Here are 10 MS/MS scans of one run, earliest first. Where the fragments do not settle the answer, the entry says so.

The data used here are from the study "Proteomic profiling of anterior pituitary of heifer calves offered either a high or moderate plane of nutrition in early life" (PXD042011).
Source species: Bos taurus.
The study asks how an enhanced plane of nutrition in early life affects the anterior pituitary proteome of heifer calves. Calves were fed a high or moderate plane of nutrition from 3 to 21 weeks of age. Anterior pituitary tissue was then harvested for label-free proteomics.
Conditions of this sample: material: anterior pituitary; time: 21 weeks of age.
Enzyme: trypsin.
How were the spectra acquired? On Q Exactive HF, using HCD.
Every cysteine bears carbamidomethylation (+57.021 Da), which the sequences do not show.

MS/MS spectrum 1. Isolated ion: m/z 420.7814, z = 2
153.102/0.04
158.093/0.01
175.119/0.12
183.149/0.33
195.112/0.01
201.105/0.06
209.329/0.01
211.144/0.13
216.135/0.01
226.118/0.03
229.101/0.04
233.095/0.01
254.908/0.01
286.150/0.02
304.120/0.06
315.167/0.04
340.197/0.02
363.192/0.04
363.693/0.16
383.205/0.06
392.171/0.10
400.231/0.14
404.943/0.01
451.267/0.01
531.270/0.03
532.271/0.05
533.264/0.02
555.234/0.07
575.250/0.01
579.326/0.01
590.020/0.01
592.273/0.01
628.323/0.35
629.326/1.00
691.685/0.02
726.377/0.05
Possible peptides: {"LPLGSILK": "tentative, 60%"}
Peak assignments: b2 211.14, a2 183.15

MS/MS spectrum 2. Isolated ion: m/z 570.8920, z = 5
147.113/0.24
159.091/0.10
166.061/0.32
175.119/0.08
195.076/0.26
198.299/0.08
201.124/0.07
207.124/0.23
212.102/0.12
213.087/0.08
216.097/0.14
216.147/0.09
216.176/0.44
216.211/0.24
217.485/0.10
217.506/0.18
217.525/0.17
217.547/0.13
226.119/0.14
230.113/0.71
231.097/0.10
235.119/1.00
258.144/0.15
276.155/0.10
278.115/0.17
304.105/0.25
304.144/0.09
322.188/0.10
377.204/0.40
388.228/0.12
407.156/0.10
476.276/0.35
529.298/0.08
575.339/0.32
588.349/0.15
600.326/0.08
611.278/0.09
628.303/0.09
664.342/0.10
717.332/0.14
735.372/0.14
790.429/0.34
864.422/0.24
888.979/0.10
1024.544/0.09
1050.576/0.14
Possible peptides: {"TQPHPGAEQQPQQHHVFISQVVTEK": "fairly confident, 90%"}
Mods: none
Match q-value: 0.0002
Peak assignments: y1 147.11, y2 276.16, y3 377.20, y4 476.28, y5 575.34, y7 790.43, y9 1050.58, y15^2 888.98, b2 230.11, y2-H2O 258.14, b2-H2O 212.10, b2-NH3 213.09, internal-PGA 226.12, internal-PGAEQQ 611.28

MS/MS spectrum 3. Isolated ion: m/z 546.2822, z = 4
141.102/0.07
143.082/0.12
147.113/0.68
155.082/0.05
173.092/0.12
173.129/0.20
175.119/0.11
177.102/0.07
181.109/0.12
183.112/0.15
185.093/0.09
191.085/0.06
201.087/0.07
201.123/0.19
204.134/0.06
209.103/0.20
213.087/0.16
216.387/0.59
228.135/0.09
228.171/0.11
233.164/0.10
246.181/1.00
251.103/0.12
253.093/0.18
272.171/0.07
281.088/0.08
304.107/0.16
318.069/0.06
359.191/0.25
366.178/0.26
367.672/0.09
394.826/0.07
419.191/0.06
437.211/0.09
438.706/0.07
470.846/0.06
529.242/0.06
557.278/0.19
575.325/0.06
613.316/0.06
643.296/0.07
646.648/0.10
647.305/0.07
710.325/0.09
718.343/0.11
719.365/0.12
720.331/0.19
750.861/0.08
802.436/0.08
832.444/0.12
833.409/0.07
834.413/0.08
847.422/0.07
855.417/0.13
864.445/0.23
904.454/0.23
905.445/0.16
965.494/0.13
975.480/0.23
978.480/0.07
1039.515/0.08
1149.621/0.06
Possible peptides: {"IDHAGFSPHAAIYSTRPDVK": "fairly confident, 90%"}
Mods: none
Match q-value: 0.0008
Peak assignments: y1 147.11, y2 246.18, y3^2 181.11, y7 802.44, y8 965.49, y10 1149.62, y10^2 575.33, b3 366.18, b4 437.21, y2-H2O 228.17, y13-NH3^2 719.37, y16-H2O^2 864.45, b7-H2O 710.33, a2 201.12

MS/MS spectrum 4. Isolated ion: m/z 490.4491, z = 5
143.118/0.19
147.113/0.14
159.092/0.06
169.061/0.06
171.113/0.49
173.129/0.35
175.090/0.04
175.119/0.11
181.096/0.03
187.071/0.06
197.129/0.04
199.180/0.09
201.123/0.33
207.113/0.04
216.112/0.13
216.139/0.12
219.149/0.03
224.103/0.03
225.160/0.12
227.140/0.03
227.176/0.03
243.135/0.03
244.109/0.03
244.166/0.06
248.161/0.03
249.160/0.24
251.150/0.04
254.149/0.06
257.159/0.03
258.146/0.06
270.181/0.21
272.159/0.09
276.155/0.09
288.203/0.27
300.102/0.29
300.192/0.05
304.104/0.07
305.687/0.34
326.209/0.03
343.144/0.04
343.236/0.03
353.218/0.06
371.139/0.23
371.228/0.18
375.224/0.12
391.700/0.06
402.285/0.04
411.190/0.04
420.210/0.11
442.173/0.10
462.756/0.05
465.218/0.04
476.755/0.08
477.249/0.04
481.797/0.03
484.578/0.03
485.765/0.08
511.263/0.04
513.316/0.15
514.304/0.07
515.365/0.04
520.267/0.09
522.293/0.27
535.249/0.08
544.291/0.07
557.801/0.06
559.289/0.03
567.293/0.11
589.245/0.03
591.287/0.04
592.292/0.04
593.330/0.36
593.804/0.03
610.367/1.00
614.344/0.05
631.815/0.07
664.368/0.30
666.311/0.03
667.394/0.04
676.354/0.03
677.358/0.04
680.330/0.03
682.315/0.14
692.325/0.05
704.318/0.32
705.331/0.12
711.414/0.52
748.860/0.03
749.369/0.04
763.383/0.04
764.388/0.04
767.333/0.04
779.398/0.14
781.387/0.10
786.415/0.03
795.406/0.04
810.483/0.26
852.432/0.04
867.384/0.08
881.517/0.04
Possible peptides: {"RRPQEDGISFEYHRYPELR": "fairly confident, 90%"}
Mods: none
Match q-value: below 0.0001
Peak assignments: y1 175.12, y2 288.20, y4 514.30, y5 677.36, y7^2 485.77, y8^2 567.29, y9^2 631.82, y11^2 748.86, y16^3 680.33, b6^2 391.70, b7^2 420.21, b8^2 476.76, b9^2 520.27, b10^2 593.80, b14^3 591.29, y7-NH3^2 477.25, b6-H2O 764.39, b9-H2O^2 511.26
Likely co-fragmented peptide: EGMAAFVEK/2 at m/z 491.24, with y1 147.11, b2 187.07, y2 276.16, y3 375.22, y4 522.29, y5 593.33, y6 664.37, y7 795.41, y8 852.43

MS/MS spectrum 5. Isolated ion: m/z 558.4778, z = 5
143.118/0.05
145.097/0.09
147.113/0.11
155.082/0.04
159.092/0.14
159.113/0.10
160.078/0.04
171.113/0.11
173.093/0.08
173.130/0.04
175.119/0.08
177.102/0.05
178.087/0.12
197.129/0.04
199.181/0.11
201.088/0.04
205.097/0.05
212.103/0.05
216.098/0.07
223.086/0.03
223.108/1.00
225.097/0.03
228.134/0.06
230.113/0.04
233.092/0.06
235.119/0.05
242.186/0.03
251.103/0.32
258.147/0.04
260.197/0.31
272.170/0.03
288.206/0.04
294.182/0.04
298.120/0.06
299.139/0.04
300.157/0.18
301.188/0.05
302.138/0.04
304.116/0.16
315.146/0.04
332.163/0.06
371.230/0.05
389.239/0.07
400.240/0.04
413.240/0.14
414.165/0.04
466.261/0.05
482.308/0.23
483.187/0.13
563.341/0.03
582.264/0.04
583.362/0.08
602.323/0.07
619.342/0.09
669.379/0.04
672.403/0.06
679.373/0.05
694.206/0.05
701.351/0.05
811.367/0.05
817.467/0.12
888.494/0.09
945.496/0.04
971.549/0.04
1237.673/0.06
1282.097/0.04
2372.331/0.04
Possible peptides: {"SYYSVQTAEWQAHPVHSPHTPLPR": "fairly confident, 90%"}
Mods: none
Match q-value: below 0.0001
Peak assignments: y1 175.12, y2 272.17, y4 482.31, y5 583.36, y7 817.47, y11 1237.67, y11^2 619.34, b2 251.10, b3 414.17, b2-H2O 233.09, b4-H2O 483.19, b7-H2O 811.37, a2 223.11, internal-TA-CO 145.10, internal-TA-H2O 155.08, internal-TA 173.09, internal-PV 197.13, internal-AE 201.09, internal-QT-H2O 212.10, internal-HS 225.10, internal-VQ 228.13, internal-QT 230.11, internal-HP 235.12, internal-WQ 315.15, imm W 159.09

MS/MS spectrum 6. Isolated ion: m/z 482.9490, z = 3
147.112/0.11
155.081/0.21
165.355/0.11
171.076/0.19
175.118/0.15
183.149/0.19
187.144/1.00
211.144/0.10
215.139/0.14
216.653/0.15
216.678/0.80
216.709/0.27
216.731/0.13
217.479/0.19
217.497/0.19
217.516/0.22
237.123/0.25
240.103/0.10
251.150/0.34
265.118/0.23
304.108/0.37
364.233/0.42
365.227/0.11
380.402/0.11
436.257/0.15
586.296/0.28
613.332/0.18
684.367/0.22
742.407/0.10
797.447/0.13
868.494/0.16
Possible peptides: {"TLPGPLALASLEHK": "fairly confident, 90%"}
Mods: none
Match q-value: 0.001
Peak assignments: y1 147.11, y5 613.33, y6 684.37, y7 797.45, y8 868.49, b2 215.14, a2 187.14, internal-PGPLA 436.26

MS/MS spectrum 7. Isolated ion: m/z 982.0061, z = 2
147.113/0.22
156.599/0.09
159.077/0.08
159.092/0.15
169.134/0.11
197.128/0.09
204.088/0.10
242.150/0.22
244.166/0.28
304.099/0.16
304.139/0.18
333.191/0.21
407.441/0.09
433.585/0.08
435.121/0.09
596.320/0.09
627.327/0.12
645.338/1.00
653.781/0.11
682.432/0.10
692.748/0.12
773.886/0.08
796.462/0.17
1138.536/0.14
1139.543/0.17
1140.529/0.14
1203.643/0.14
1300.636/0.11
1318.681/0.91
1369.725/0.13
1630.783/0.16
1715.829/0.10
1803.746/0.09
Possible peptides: {"RLGELLNPFYDPSQWK": "fairly confident, 90%"}
Mods: none
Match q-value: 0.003
Peak assignments: y1 147.11, y2 333.19, y5 645.34, b6 682.43, b7 796.46, b10 1203.64, b11 1318.68, y5-H2O 627.33, imm W 159.09

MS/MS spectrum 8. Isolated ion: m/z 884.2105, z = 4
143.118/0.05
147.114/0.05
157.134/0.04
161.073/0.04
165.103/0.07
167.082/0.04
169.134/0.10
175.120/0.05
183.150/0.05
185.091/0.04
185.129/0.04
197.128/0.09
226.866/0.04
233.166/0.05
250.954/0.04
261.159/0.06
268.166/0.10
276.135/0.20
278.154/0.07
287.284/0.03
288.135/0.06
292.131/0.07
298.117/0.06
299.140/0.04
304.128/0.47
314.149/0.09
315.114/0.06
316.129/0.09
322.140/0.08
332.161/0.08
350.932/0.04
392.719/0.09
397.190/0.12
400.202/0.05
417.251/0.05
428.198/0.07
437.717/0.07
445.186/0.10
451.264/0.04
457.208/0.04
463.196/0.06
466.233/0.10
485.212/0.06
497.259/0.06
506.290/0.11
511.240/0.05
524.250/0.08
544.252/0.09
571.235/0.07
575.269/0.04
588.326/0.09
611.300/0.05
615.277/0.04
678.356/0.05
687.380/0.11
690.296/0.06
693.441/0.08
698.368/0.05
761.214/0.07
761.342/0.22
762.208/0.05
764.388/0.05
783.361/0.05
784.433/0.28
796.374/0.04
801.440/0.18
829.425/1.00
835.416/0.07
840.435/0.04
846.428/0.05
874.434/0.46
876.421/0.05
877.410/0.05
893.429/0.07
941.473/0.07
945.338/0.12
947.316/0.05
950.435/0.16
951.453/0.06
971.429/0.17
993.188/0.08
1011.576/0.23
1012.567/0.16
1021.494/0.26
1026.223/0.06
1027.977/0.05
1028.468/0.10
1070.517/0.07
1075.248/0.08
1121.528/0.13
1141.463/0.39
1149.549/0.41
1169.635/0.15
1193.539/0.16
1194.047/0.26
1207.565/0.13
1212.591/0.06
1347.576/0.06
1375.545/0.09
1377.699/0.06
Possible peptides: {"ASYYQLALEQLHSHPEALEALGTPLNVHYLR": "fairly confident, 90%"}
Mods: none
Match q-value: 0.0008
Peak assignments: y1 175.12, y3 451.26, y4 588.33, y6 801.44, y8 1011.58, y8^2 506.29, y10 1169.64, b3 322.14, b4 485.21, b3-H2O 304.13, b8-NH3 893.43, b9-H2O 1021.49, b10-H2O 1149.55, a4 457.21, internal-VHY 400.20, internal-PEALEA 611.30

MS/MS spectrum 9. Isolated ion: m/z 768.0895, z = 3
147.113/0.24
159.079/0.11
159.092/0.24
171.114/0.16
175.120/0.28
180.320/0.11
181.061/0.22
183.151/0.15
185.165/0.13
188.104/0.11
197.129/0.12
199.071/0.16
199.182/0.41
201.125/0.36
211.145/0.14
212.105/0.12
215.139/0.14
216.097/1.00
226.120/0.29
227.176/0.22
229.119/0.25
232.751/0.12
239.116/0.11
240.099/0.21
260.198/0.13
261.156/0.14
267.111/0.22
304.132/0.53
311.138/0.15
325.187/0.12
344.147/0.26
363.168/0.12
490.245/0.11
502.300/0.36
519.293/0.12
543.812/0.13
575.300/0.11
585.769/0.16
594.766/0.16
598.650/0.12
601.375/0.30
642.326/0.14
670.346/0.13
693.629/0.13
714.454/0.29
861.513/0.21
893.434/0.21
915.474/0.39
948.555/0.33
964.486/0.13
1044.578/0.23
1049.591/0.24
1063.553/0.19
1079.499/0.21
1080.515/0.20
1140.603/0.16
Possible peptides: {"SQFEGRPLPQLTSFIVNQLK": "confident, 99%"}
Mods: none
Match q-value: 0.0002
Peak assignments: y1 147.11, y2 260.20, y4 502.30, y5 601.38, y6 714.45, y7 861.51, y8 948.56, y9 1049.59, b2 216.10, b3 363.17, b8 915.47, b2-NH3 199.07, a2 188.10, internal-FEGR 490.25

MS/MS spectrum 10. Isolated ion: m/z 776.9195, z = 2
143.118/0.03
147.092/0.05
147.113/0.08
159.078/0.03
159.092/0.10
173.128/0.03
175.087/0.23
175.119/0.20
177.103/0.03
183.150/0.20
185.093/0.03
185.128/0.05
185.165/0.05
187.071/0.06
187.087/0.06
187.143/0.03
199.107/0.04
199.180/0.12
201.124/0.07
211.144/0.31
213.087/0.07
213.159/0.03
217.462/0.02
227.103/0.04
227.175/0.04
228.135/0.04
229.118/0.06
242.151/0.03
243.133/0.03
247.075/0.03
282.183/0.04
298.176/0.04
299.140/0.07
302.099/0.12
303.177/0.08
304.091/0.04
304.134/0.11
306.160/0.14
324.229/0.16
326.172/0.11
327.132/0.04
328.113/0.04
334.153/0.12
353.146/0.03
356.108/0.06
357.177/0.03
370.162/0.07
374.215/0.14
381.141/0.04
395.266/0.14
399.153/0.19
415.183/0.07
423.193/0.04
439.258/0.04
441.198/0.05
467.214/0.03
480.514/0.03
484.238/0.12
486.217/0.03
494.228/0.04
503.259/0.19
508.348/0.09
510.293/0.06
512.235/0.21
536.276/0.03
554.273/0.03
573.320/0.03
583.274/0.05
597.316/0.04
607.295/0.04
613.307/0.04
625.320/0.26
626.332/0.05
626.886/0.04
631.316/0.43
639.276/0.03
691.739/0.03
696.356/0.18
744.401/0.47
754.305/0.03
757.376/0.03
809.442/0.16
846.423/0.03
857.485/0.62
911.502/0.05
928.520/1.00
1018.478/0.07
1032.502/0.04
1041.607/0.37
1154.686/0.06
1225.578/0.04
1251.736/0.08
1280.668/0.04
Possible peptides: {"ADDPLLALLQEAQR": "confident, 99%"}
Mods: none
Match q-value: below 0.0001
Peak assignments: y1 175.12, y2 303.18, y3 374.22, y4 503.26, y5 631.32, y6 744.40, y7 857.49, y8 928.52, y9 1041.61, y10 1154.69, y11 1251.74, b2 187.07, b3 302.10, b4 399.15, b5 512.24, b6 625.32, b7 696.36, b8 809.44, y5-H2O 613.31, y8-NH3 911.50, b4-H2O 381.14, b5-H2O 494.23, a2 159.08, a5 484.24, internal-PL-CO 183.15, internal-DP-CO 185.09, internal-LA 185.13, internal-LL-CO 199.18, internal-PL 211.14, internal-DP 213.09, internal-LL 227.18, internal-LQ 242.15, internal-PLL 324.23, internal-DPL 326.17, internal-DDP 328.11, internal-PLLA 395.27, internal-DPLL 439.26, internal-DDPL 441.20, internal-PLLAL 508.35